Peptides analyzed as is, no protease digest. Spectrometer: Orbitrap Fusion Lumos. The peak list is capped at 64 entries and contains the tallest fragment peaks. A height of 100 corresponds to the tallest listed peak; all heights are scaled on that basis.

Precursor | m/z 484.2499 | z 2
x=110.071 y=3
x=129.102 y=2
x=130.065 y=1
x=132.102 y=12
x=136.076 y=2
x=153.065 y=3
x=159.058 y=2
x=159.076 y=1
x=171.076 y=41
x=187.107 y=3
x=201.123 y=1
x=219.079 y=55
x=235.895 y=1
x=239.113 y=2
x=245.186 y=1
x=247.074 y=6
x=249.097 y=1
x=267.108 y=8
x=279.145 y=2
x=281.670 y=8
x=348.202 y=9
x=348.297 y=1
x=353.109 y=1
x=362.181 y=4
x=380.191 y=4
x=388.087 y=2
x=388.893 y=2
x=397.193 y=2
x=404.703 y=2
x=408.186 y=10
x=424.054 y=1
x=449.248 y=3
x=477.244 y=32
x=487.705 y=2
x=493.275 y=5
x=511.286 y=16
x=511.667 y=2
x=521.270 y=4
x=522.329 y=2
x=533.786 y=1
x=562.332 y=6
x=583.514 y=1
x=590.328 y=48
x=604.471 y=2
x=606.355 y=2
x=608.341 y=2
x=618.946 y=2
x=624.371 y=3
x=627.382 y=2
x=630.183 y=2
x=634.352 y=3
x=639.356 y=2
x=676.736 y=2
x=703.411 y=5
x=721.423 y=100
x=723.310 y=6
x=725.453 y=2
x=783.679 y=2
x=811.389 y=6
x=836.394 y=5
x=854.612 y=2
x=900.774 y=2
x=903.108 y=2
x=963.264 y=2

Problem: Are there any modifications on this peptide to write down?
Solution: None.

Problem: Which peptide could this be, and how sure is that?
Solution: DMPIHELL
Conf.: almost certain, 99%

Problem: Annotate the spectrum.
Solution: 110.071 (immonium H), 132.102 (y(1)), 219.079 (a(2)), 239.113 (internal HE-CO), 245.186 (y(2)), 247.074 (b(2)), 249.097 (internal HE-H2O), 267.108 (internal HE), 348.202 (internal PIH), 362.181 (internal IHE-H2O), 380.191 (internal IHE), 477.244 (internal PIHE), 493.275 (y(4)-H2O), 511.286 (y(4)), 590.328 (internal PIHEL), 606.355 (y(5)-H2O), 624.371 (y(5)), 703.411 (y(6)-H2O), 721.423 (y(6)), 723.310 (b(6)), 836.394 (b(7))

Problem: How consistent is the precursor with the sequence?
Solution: Expected m/z 484.2495; deviation +0.8 ppm.

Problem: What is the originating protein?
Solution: Mesoderm induction early response protein 1 (MIER1, Q8N108), residues 63 to 70.